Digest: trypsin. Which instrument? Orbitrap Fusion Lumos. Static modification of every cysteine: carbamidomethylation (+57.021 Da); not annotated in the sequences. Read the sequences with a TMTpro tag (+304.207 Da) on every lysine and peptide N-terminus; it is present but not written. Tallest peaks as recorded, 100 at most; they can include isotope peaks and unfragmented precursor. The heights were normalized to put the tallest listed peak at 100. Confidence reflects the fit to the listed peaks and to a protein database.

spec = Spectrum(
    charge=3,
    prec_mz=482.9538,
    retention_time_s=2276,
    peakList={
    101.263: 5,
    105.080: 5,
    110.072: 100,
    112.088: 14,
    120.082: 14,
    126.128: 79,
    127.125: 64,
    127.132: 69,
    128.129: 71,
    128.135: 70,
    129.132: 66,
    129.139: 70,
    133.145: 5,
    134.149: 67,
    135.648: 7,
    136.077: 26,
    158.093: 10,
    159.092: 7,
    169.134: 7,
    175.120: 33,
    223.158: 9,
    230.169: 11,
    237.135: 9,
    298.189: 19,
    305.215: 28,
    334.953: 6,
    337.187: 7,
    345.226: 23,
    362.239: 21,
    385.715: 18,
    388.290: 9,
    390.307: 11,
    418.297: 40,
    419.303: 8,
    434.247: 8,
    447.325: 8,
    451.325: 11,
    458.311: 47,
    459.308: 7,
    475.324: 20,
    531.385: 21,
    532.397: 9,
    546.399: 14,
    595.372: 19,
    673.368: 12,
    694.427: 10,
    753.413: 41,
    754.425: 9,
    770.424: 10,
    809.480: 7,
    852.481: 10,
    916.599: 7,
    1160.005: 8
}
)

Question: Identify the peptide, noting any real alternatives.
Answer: GIYDVHIGLR
Conf.: secure, 99%

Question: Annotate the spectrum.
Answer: [(110.072, "Imm-H"), (112.088, "Imm-R-NH3"), (126.128, "tag reporter"), (127.125, "tag reporter"), (127.132, "tag reporter"), (128.129, "tag reporter"), (128.135, "tag reporter"), (129.132, "tag reporter"), (129.139, "tag reporter"), (133.145, "tag reporter"), (134.149, "tag reporter"), (136.077, "Imm-Y"), (158.093, "y1-NH3"), (175.120, "y1"), (237.135, "VH internal"), (298.189, "y5^2"), (305.215, "whole tag"), (345.226, "y3"), (362.239, "b1"), (447.325, "a2"), (458.311, "y4"), (475.324, "b2"), (595.372, "y5"), (753.413, "b4"), (852.481, "b5")]